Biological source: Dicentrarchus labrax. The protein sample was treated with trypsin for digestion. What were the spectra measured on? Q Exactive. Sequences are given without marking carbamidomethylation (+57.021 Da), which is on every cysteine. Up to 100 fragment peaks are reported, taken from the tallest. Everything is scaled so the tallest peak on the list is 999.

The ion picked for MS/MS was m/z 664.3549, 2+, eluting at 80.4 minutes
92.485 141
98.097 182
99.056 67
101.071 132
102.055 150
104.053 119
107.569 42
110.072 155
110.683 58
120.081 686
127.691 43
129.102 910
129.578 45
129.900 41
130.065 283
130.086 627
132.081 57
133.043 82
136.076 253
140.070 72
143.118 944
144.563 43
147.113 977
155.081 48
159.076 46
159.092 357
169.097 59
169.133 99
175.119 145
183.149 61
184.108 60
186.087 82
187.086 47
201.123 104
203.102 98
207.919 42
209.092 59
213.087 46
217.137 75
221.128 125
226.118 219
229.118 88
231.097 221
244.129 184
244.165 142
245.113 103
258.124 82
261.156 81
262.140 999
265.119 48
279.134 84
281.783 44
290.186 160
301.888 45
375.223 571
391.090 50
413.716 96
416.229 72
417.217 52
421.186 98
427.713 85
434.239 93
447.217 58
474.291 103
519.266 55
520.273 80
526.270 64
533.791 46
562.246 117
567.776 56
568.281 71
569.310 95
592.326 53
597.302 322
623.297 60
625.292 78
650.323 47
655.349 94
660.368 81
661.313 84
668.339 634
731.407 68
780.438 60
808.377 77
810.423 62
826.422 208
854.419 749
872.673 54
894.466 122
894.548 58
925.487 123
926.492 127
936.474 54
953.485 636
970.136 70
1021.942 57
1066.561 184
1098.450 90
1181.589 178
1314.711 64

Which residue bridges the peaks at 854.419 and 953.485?
The observed gap, 99.066, agrees with the residue mass of valine (V), 99.068.

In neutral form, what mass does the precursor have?
1326.695 Da, from (m/z − 1.00728) × 2.

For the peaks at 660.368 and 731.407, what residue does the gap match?
The spacing of 71.039 matches alanine (A), whose residue mass is 71.037.

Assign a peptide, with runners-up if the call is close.
SSFKFAWVLDK
Estimated confidence: 99%

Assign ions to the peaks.
m/z 120.081: F immonium
m/z 129.102: y1-H2O
m/z 130.086: y1-NH3
m/z 147.113: y1
m/z 159.092: W immonium
m/z 201.123: LD-CO internal
m/z 229.118: LD internal
m/z 244.129: y2-H2O
m/z 245.113: y2-NH3
m/z 258.124: AW internal
m/z 262.140: y2
m/z 375.223: y3
m/z 427.713: b7 2+
m/z 474.291: y4
m/z 533.791: b9 2+
m/z 569.310: a5
m/z 597.302: b5
m/z 650.323: b6-H2O
m/z 655.349: parent-H2O 2+
m/z 660.368: y5
m/z 668.339: b6
m/z 731.407: y6
m/z 826.422: a7
m/z 854.419: b7
m/z 925.487: a8
m/z 926.492: a8 isotope
m/z 953.485: b8
m/z 1066.561: b9
m/z 1181.589: b10

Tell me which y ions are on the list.
y1, y2, y3, y4, y5 and y6.

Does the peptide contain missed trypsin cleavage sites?
1 found, after K4.

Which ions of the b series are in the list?
b5, b6, b7, b8, b9 and b10.